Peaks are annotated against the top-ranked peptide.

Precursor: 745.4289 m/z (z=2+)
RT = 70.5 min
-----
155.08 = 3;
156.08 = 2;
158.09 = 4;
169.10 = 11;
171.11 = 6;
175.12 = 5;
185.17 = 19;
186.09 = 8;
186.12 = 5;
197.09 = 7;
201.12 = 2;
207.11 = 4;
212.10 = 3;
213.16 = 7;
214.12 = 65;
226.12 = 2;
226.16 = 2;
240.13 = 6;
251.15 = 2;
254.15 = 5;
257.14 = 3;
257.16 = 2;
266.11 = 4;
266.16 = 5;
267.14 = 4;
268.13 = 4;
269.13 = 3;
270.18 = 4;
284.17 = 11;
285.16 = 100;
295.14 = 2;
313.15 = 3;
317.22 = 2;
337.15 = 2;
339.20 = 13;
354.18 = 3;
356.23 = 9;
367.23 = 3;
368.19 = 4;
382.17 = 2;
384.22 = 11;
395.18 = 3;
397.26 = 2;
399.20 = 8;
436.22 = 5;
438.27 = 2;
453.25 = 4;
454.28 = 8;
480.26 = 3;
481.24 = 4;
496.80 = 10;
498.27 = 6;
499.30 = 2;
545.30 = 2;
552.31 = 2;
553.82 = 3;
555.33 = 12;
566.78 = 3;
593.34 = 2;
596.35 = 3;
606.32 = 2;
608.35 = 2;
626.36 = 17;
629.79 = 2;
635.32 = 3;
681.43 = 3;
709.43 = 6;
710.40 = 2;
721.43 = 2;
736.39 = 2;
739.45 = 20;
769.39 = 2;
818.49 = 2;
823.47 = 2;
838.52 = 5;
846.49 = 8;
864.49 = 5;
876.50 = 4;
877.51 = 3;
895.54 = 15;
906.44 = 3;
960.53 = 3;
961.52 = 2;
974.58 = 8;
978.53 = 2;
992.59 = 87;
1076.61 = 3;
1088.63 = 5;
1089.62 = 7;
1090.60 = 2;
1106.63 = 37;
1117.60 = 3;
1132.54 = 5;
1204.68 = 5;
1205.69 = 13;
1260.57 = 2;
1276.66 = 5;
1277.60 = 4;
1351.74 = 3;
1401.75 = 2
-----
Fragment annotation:
* 284.17 = y2 +HK
* 397.26 = y3 +L
* 454.28 = y4 +G
* 555.33 = y5 +T
* 626.36 = y6 +A
* 739.45 = y7 +I
* 838.52 = y8 +V
* 895.54 = y9 +G
* 992.59 = y10 +P
* 496.80 = y10 2+
* 1106.63 = y11 +N
* 553.82 = y11 2+
* 1205.69 = y12 +V
* 214.12 = b2 +VN
* 285.16 = b3 +A
* 384.22 = b4 +V
* 498.27 = b5 +N
* 864.49 = b9
* 266.16 = y2-H2O
* 608.35 = y6-H2O
* 721.43 = y7-H2O
* 974.58 = y10-H2O
* 1088.63 = y11-H2O
* 1089.62 = y11-NH3
* 545.30 = y11-NH3 2+
* 197.09 = b2-NH3
* 267.14 = b3-H2O
* 268.13 = b3-NH3
* 480.26 = b5-H2O
* 481.24 = b5-NH3
* 635.32 = b7-NH3
* 846.49 = b9-H2O
* 186.12 = a2
* 257.16 = a3
* 356.23 = a4
* 155.08 = internal PG
* 158.09 = internal NA-CO
* 171.11 = internal AV
* 185.17 = internal VI-CO
* 186.09 = internal NA
* 212.10 = internal NP
* 213.16 = internal VI
* 251.15 = internal LH
* 254.15 = internal PGV
* 269.13 = internal NPG
* 270.18 = internal GVI
* 367.23 = internal PGVI
* 368.19 = internal VNPG
* 399.20 = internal NAVN
* 438.27 = internal PGVIA
Top hit: VNAVNPGVIATGLHK
Confidence in the match: 99%
Mods: none
Elemental formula: C66H112N20O19
Theoretical neutral mass: 1488.8413 Da
Error: +1.3 ppm
Intensity explained: 78%
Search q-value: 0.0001
From protein: Short-chain dehydrogenease/reductase 2 (692845, Q2F651)
Residues: 180-194
Organism: Bombyx mori
Observed mass: 1488.843 Da

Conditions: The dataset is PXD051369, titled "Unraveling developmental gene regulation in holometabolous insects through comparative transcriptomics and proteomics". The specimen is from Bombyx mori. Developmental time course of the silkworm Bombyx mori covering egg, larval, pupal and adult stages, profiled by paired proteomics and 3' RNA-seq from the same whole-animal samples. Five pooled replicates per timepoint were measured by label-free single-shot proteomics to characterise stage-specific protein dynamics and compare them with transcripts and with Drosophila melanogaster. Experimental condition: material: whole animal; time: egg, freshly laid (white); stage: egg. Proteins were cut into peptides with trypsin. Setup: Orbitrap Exploris 480, HCD.